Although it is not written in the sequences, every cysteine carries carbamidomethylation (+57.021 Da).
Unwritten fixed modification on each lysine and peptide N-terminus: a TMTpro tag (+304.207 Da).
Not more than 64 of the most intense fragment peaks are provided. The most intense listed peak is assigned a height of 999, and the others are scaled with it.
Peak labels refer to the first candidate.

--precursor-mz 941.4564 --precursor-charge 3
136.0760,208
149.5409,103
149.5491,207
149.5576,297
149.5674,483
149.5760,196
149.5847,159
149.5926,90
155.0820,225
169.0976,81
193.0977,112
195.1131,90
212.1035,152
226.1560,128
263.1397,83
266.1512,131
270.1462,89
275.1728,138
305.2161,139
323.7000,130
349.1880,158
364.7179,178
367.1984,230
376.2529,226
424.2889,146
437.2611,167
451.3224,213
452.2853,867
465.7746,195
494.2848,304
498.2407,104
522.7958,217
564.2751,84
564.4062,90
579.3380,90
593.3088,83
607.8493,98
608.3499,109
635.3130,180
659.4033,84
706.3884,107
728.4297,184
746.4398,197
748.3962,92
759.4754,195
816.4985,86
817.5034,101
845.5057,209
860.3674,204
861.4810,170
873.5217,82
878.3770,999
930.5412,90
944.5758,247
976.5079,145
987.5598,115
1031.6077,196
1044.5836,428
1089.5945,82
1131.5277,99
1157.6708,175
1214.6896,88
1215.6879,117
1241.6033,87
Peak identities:
mz,ion
878.3770,y9
1131.5277,y12
452.2853,b1
759.4754,b4
816.4985,b5
873.5217,b6
930.5412,b7
987.5598,b8
1044.5836,b9
1157.6708,b10
1214.6896,b11
860.3674,y9-H2O
424.2889,a1
266.1512,int PPA
270.1462,int PAT
367.1984,int PPAT
498.2407,int PPATM
136.0760,imm(Y)
305.2161,whole tag
1215.6879,b11 isotope
Match: FPPLGGGGGIGYEANPGVPPATMSGSM 90%
Modified residues: only the fixed ones | Calculated monoisotopic mass: 2821.3740 Da | Explained intensity: 40% | Backbone bonds with an ion: 11 of 26 | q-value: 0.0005 | Protein match: Splicing factor, proline- and glutamine-rich (Sfpq, Q8VIJ6) | Protein positions: 623-649 | Taxon: Mus musculus | Observed mass: 2821.347 Da | Order taken from the database: P2-L4, Y12-N15, P16-V18, P19-M27

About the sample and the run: Biological source: Mus musculus. The protease used was trypsin. Instrument and fragmentation method: Orbitrap Fusion, HCD.